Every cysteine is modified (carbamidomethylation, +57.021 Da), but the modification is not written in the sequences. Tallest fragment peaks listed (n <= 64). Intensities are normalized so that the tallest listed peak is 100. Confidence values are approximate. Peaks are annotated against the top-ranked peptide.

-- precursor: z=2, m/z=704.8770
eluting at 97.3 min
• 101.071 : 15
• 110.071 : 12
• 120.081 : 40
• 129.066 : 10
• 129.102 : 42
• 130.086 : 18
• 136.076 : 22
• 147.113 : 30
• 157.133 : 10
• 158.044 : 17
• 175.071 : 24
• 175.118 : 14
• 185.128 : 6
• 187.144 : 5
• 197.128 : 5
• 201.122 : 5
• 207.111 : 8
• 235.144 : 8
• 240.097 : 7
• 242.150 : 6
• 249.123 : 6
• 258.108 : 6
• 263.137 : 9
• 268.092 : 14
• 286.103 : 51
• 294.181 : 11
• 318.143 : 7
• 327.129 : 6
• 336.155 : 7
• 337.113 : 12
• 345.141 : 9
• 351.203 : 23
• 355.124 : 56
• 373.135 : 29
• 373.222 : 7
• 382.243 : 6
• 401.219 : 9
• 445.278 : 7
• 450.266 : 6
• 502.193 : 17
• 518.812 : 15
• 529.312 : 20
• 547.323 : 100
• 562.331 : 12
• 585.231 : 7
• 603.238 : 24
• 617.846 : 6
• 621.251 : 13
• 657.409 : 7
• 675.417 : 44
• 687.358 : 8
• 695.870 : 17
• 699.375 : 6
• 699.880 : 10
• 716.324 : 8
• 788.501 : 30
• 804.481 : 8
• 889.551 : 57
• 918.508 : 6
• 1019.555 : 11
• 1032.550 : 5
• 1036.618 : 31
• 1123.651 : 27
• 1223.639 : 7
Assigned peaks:
| m/z | ion |
|---|---|
| 147.11 | y1 +K |
| 294.18 | y2 +F |
| 351.20 | y3 +G |
| 450.27 | y4 +V |
| 547.32 | y5 +P |
| 675.42 | y6 +K |
| 788.50 | y7 +I |
| 889.55 | y8 +T |
| 445.28 | y8++ |
| 1036.62 | y9 +F |
| 518.81 | y9++ |
| 1123.65 | y10 +S |
| 562.33 | y10++ |
| 158.04 | b1 +(fo)-E |
| 286.10 | b2 +Q |
| 373.14 | b3 +S |
| 621.25 | b5 +FT |
| 129.10 | y1-H2O |
| 130.09 | y1-NH3 |
| 617.85 | y11-NH3++ |
| 268.09 | b2-H2O |
| 355.12 | b3-H2O |
| 502.19 | b4-H2O |
| 603.24 | b5-H2O |
| 716.32 | b6-H2O |
| 258.11 | a2 |
| 345.14 | a3 |
| 695.87 | parent-H2O++ |
| 197.13 | int(PV) |
| 249.12 | int(FT) |
| 318.14 | int(SFT-H2O) |
| 336.16 | int(SFT) |
| 382.24 | int(KPVG) |
| 401.22 | int(PVGF) |
| 101.07 | immonium Q |
| 120.08 | immonium F |
Peptide: (fo)-EQSFTIKPVGFK, probability 90%
Mods: formylation on the N-terminus; Molecular formula: C66H101N15O19; Calculated mass: 1407.7398 Da; Error: -0.3 ppm; Observed mass: 1407.739 Da; Residues whose order the peaks leave open: none

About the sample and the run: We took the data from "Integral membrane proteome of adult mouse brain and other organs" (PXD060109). The sample was taken from Mus musculus. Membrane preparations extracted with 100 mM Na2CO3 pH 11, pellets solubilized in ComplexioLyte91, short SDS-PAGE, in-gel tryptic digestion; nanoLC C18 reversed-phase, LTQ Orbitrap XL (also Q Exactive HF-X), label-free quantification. Sample conditions: genotype: wild type; material: spleen; extract: integral membrane fraction (carbonate-extracted); time: adult. For digestion, trypsin was used.